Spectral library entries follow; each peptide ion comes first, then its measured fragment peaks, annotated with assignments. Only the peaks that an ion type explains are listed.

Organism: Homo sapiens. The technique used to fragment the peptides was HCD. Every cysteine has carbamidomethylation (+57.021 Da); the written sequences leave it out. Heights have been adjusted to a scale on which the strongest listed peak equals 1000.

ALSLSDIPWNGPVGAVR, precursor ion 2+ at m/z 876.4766
157.133[51] <a2>
173.128[44] <internal LS-28>
175.119[60] <y1>
185.129[89] <b2>
201.123[95] <internal LS>
254.150[95] <b3-18>
272.160[94] <b3>
316.150[41] <internal LSD>
367.233[67] <b4-18>
403.182[70] <internal SLSD>
569.291[91] <b6-18>
587.302[78] <b6>
655.388[89] <y7>
769.431[56] <y8>
955.510[51] <y9>
1035.539[57] <y10-17>
1052.563[1000] <y10>
1165.643[80] <y11>
1280.678[59] <y12>
1367.703[95] <y13>
Certainty: 0.99